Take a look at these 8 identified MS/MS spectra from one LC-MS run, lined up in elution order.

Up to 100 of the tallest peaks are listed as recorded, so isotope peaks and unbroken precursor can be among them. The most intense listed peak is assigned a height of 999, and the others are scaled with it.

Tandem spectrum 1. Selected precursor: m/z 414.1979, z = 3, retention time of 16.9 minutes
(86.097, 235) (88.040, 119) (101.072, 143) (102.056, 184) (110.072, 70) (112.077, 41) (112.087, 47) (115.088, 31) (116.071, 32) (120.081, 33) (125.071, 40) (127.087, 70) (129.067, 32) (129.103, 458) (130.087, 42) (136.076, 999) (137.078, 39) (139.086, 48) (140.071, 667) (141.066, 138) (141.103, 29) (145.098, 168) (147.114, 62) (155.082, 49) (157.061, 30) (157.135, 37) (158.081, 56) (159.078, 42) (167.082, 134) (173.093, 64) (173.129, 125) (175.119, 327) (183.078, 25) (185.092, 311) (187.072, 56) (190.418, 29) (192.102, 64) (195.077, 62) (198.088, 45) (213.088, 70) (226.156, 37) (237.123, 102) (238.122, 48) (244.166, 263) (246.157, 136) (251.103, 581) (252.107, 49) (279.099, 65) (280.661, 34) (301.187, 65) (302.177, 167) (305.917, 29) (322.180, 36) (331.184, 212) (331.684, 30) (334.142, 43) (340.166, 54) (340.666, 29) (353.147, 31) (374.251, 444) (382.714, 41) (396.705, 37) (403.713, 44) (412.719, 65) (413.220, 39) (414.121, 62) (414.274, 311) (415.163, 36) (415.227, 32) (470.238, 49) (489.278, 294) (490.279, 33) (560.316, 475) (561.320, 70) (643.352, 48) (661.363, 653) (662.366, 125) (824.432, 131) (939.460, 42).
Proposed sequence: ETADYTADKAR
Estimated probability: 99%
Formula: C51H81N15O21
Residues whose order the peaks leave open: E1-A3
Peak identities: imm(D) 88.040, a1 102.056, imm(R-NH3) 112.087, imm(Y) 136.076, imm(Y) 13C 137.078, int. TA-CO 145.098, int. TA-H2O 155.082, int. AD-CO 159.078, int. TA 173.093, y1 175.119, int. AD 187.072, b2-H2O 213.088, y2 246.157, int. DY-CO 251.103, int. DY-CO 13C 252.107, int. DY 279.099, y5²⁺ 280.661, y6-H2O²⁺ 322.180, y6²⁺ 331.184, y6²⁺ 13C 331.684, y3 374.251, y7-H2O²⁺ 403.713, y4 489.278, y4 13C 490.279, y5 560.316, y5 13C 561.320, y6-H2O 643.352, y6 661.363, y6 13C 662.366, y7 824.432, y8 939.460

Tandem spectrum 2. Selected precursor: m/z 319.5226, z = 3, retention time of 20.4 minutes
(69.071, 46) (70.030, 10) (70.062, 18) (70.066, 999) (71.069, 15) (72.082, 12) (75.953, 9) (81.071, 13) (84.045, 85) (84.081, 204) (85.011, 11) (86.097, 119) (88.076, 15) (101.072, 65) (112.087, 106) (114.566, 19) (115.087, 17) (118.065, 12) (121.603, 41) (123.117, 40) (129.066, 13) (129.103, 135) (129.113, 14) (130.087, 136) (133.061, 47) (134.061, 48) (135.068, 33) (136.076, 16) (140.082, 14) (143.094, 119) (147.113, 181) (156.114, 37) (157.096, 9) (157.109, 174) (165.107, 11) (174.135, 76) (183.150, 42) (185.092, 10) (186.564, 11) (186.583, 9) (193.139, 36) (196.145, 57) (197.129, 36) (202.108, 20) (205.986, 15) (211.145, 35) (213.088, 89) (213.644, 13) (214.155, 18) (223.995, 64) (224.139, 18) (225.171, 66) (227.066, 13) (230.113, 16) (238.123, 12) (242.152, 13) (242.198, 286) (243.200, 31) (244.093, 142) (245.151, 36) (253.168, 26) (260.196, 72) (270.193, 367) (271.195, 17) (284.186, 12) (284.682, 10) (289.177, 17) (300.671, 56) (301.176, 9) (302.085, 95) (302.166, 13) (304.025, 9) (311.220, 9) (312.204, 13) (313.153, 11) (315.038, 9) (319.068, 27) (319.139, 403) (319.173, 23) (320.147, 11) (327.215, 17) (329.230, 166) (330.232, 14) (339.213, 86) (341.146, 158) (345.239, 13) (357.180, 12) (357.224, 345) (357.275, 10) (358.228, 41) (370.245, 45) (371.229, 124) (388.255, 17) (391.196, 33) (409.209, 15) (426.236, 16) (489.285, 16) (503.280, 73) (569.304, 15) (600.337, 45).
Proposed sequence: RISPDQIK
Estimated probability: 99%
Formula: C41H73N13O13
Residues whose order the peaks leave open: R1-I2
Peak identities: imm(P) 70.066, imm(P) 13C 71.069, imm(Q-NH3) 84.045, imm(K-NH3) 84.081, imm(L/I) 86.097, imm(Q) 101.072, imm(R-NH3) 112.087, y1-H2O 129.103, a1 129.113, y1-NH3 130.087, y1 147.113, int. SP-CO 157.096, int. SP 185.092, int. PD 213.088, int. QI-CO 214.155, int. QI 242.152, a2 242.198, a2 13C 243.200, int. DQ 244.093, b2-NH3 253.168, y2 260.196, b2 270.193, b2 13C 271.195, y5²⁺ 300.671, y5²⁺ 13C 301.176, a3 329.230, a3 13C 330.232, b3-H2O 339.213, int. PDQ 341.146, int. DQI 357.180, b3 357.224, b3 13C 358.228, y3-H2O 370.245, y3-NH3 371.229, y3 388.255, y4 503.280, b5 569.304, y5 600.337

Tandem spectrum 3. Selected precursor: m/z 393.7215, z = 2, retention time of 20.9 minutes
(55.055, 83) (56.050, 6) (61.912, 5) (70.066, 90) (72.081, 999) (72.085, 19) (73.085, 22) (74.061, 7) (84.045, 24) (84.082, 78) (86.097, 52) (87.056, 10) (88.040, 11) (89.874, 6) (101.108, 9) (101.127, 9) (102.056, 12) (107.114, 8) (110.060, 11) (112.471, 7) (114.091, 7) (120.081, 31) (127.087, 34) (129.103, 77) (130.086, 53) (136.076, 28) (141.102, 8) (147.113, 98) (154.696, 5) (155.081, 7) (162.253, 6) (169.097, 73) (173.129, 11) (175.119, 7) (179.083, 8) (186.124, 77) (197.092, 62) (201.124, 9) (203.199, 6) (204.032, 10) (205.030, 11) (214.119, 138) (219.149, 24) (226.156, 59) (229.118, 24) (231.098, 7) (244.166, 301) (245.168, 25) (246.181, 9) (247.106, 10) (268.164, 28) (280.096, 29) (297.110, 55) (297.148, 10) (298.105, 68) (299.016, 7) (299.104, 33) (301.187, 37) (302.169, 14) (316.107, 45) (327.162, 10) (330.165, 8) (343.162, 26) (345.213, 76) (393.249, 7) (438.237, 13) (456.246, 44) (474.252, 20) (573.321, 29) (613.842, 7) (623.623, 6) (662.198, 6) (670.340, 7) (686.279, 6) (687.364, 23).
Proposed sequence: VNVETPK
Estimated probability: 99%
Formula: C34H59N9O12
Residues whose order the peaks leave open: none
Peak identities: imm(P) 70.066, imm(V) 72.081, imm(V) 13C 73.085, imm(T) 74.061, imm(E-H2O) 84.045, imm(K-NH3) 84.082, imm(N) 87.056, imm(K) 101.108, imm(E) 102.056, y1-H2O 129.103, y1-NH3 130.086, y1 147.113, a2 186.124, b2-NH3 197.092, b2 214.119, y2-H2O 226.156, y4-NH3²⁺ 229.118, int. ET 231.098, y2 244.166, y2 13C 245.168, int. VET 330.165, int. NVE 343.162, y3 345.213, y4-H2O 456.246, y4 474.252, y5 573.321, y6-NH3 670.340, y6 687.364

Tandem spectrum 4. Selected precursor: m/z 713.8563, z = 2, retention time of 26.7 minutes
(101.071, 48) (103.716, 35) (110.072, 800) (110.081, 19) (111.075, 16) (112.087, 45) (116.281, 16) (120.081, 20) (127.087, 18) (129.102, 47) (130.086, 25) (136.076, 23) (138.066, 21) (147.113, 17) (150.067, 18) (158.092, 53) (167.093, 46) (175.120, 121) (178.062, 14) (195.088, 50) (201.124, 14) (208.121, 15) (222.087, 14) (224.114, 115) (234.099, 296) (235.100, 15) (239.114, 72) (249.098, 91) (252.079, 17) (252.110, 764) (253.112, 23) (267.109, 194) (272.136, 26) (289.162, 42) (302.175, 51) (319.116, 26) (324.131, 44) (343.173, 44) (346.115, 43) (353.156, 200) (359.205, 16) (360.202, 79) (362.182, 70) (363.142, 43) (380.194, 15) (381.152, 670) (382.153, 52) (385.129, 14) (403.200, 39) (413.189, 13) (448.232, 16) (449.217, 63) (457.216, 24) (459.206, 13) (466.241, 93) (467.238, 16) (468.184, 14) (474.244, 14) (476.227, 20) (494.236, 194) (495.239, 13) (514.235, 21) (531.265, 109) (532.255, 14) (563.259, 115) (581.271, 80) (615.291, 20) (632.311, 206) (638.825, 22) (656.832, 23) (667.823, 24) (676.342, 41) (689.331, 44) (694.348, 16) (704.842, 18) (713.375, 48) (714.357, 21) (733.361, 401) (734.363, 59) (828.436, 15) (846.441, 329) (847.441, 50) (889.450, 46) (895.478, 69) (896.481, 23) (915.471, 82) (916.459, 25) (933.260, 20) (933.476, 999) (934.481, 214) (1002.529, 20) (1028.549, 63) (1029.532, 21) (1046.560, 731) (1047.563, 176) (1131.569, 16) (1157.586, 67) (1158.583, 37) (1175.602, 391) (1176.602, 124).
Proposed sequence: GGHELSLTTGNAGGR
Estimated probability: 99%
Formula: C57H95N21O22
Residues whose order the peaks leave open: none
Peak identities: imm(H) 110.072, imm(H) 13C 111.075, imm(R-NH3) 112.087, y1-NH3 158.092, int. GH-CO 167.093, y1 175.120, int. GH 195.088, int. LS 201.124, a3 224.114, b3-H2O 234.099, b3-H2O 13C 235.100, int. HE-CO 239.114, int. HE-H2O 249.098, b3 252.110, b3 13C 253.112, int. HE 267.109, y3-NH3 272.136, y3 289.162, int. GHE 324.131, y4-NH3 343.173, a4 353.156, y4 360.202, int. HEL-H2O 362.182, b4-H2O 363.142, int. HEL 380.194, b4 381.152, b4 13C 382.153, y5-NH3 457.216, a5 466.241, y10²⁺ 467.238, y5 474.244, b5-H2O 476.227, b5 494.236, b5 13C 495.239, y6-NH3 514.235, y6 531.265, b6-H2O 563.259, b6 581.271, y7-NH3 615.291, y7 632.311, y13²⁺ 656.832, b7-H2O 676.342, b7 694.348, y8 733.361, y8 13C 734.363, y9-H2O 828.436, y9 846.441, y9 13C 847.441, y10-H2O 915.471, y10-NH3 916.459, y10 933.476, y10 13C 934.481, y11-H2O 1028.549, y11-NH3 1029.532, y11 1046.560, y11 13C 1047.563, y12-H2O 1157.586, y12-H2O 13C 1158.583, y12 1175.602, y12 13C 1176.602

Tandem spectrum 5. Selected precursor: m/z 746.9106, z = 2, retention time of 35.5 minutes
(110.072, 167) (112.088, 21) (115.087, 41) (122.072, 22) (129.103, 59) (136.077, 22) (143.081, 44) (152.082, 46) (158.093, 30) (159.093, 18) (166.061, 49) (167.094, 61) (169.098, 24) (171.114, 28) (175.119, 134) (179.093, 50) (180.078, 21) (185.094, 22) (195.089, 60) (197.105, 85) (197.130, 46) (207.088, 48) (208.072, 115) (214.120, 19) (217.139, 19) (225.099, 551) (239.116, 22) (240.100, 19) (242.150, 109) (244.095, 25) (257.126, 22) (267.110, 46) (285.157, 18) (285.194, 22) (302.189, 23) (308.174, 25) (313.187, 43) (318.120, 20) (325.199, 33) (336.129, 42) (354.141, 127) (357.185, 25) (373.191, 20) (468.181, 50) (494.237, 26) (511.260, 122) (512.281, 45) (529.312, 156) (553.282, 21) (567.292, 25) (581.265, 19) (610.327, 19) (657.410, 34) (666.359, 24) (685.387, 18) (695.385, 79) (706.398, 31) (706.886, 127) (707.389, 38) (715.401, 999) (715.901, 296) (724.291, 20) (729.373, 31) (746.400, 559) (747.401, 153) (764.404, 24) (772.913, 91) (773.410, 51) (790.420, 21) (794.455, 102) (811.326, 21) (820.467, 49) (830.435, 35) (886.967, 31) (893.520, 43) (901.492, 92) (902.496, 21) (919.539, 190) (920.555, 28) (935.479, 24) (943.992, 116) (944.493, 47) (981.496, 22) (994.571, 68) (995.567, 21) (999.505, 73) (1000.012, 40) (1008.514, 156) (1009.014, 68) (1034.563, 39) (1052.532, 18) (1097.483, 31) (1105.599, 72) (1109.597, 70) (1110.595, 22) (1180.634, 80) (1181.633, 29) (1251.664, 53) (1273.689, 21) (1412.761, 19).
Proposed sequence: AAVAADTVVGYTARK
Estimated probability: 90%
Formula: C65H109N19O21
Residues whose order the peaks leave open: G10-K15
Peak identities: imm(R-NH3) 112.088, a2 115.087, y1-H2O 129.103, imm(Y) 136.077, b2 143.081, b3 242.150, a4 285.194, b4 313.187, y6 695.385, y7 794.455, y8 893.520, y9 994.571, y9 13C 995.567, y10 1109.597, y10 13C 1110.595, y11 1180.634, y11 13C 1181.633, y12 1251.664
Another precursor seems to contribute: SHENIDDPARADVYKPSLGR, 3+, precursor 747.37. Ions: y1 175.119, b2 225.099, b3 354.141, b4 468.181, y5 529.312, b5 581.265, y6 657.410, b7 811.326, y7 820.467, y8 919.539, y9 1034.563, y10 1105.599

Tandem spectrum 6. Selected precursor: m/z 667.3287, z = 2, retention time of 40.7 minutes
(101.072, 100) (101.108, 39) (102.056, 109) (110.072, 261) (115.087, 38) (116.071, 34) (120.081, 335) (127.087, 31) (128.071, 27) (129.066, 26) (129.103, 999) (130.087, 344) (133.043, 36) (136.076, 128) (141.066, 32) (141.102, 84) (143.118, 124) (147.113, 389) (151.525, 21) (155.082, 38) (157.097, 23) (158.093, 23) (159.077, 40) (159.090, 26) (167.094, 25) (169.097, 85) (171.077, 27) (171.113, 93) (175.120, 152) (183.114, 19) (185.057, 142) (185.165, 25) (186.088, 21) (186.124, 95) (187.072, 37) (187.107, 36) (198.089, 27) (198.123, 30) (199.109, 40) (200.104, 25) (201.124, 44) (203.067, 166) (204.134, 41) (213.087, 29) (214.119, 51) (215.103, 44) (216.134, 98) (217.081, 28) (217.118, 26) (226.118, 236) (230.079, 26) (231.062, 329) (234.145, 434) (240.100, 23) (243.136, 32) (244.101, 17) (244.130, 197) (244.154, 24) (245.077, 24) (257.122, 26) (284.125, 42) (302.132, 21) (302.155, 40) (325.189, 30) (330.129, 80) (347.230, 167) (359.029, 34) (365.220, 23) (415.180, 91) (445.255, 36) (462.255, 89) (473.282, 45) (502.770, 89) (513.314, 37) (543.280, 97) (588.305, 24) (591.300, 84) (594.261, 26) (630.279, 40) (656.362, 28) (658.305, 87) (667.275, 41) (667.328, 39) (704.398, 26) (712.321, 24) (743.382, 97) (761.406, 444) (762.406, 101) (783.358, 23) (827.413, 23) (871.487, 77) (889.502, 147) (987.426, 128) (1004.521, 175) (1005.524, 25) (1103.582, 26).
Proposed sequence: DDVDKGLEDLSK
Estimated probability: 99%
Formula: C55H92N14O24
Residues whose order the peaks leave open: none
Peak identities: imm(K) 101.108, imm(E) 102.056, y1-H2O 129.103, y1-NH3 130.087, int. GL-CO 143.118, y1 147.113, int. GL 171.113, int. LS-H2O 183.114, int. KG 186.124, int. DV-CO 187.107, int. LS 201.124, a2 203.067, int. DV 215.103, y2-H2O 216.134, int. ED-CO 217.081, y2-NH3 217.118, b2 231.062, y2 234.145, int. LE 243.136, int. DK 244.130, int. ED 245.077, a3 302.132, b3 330.129, y3 347.230, int. GLED 415.180, y8²⁺ 445.255, y4 462.255, y9²⁺ 502.770, y5 591.300, b6 630.279, precursor²⁺ 667.328, y7 761.406, y7 13C 762.406, y8-H2O 871.487, y8 889.502, b9 987.426, y9 1004.521, y9 13C 1005.524

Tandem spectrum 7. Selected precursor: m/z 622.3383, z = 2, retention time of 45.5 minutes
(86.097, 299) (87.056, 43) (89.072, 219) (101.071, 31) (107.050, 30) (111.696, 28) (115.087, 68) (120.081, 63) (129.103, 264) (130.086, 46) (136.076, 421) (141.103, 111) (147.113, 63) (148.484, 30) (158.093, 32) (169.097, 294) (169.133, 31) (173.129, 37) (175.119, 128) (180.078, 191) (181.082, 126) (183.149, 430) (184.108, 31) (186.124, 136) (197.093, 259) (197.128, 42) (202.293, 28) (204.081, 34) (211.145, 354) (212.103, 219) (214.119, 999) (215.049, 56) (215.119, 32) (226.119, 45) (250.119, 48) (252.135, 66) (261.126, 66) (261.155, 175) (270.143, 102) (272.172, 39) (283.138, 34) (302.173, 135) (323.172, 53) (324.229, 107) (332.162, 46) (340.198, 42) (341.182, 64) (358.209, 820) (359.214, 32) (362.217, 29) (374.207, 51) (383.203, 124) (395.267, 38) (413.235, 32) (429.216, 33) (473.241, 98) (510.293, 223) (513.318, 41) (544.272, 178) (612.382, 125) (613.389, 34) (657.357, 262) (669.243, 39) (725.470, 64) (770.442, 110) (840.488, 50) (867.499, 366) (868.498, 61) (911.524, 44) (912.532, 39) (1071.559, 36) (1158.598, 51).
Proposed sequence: VNYPIIADPNK
Estimated probability: 99%
Formula: C57H90N14O17
Residues whose order the peaks leave open: V1-N2
Peak identities: imm(L/I) 86.097, imm(N) 87.056, y1-H2O 129.103, y1-NH3 130.086, imm(Y) 136.076, y1 147.113, int. PI-CO 183.149, int. PN-CO 184.108, a2 186.124, b2-NH3 197.093, int. PI 211.145, int. PN 212.103, b2 214.119, int. YP 261.126, y2 261.155, int. PII 324.229, y3-H2O 340.198, y3-NH3 341.182, y3 358.209, y3 13C 359.214, int. YPI 374.207, int. PIIA 395.267, y4 473.241, int. PIIAD 510.293, y5 544.272, y6 657.357, y7 770.442, y8 867.499, y8 13C 868.498

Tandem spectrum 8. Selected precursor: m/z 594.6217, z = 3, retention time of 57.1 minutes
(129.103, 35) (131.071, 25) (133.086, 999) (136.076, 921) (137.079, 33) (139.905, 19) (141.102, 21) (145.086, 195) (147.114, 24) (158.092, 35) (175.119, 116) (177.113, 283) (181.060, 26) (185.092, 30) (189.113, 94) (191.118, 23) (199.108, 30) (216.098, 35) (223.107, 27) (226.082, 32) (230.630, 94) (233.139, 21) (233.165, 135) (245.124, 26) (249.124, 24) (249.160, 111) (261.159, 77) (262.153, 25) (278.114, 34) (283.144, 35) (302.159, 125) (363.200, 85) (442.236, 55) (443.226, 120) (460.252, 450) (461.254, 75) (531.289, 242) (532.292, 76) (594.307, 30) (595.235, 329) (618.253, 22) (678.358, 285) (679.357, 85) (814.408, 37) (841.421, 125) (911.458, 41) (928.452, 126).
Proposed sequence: LFTSQNYSYFAPTSR
Estimated probability: 99%
Formula: C82H116N20O25
Residues whose order the peaks leave open: L1-F2, T3-Y7
Peak identities: imm(Y) 136.076, imm(Y) 13C 137.079, y1-NH3 158.092, y1 175.119, int. PT 199.108, int. SQ 216.098, y4²⁺ 230.630, a2 233.165, y2-NH3 245.124, int. FT 249.124, b2 261.159, y2 262.153, int. NY 278.114, y3 363.200, y4-NH3 443.226, y4 460.252, y4 13C 461.254, y5 531.289, y5 13C 532.292, y6 678.358, y6 13C 679.357, y7 841.421, y8 928.452

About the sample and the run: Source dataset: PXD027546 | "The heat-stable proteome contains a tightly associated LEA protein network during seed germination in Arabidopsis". Taxon: Arabidopsis thaliana. Experimental condition: strain: Col-0; genotype: wild type; extract: heat-stable protein fraction. The proteins were cleaved with trypsin. These are HCD spectra acquired on Q Exactive HF.